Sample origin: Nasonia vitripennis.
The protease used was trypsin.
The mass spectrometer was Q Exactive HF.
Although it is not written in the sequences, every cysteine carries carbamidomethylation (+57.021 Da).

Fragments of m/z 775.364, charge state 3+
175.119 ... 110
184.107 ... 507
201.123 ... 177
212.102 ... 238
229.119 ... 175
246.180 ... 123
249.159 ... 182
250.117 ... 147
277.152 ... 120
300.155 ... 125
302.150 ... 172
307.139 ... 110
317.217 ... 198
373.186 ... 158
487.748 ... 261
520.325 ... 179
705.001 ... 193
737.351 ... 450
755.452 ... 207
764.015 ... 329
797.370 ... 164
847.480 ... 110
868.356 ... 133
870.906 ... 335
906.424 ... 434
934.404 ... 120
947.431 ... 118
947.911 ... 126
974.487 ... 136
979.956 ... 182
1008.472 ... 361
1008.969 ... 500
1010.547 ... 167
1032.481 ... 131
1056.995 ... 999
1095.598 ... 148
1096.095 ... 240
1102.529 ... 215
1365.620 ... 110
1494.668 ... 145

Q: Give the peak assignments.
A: 246.18 (y(2) +VK), 317.22 (y(3) +A), 974.49 (y(9)), 487.75 (y(9)(2+)), 1365.62 (y(12) +FED), 1494.67 (y(13) +E), 797.37 (y(14)(2+) +V), 870.91 (y(15)(2+) +F), 906.42 (y(16)(2+) +A), 979.96 (y(17)(2+) +F), 1008.47 (y(18)(2+) +G), 1057.00 (y(19)(2+) +P), 705.00 (y(19)(3+)), 737.35 (y(20)(3+) +P), 212.10 (b(2) +NP), 184.11 (a(2)), 201.12 (internal VE-CO), 229.12 (internal VE), 302.15 (internal PGF), 373.19 (internal PGFA), 1008.97 (y(18)(2+) iso1)

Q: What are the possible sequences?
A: NPPGFAFVEFEDARDAEDAVK - 99%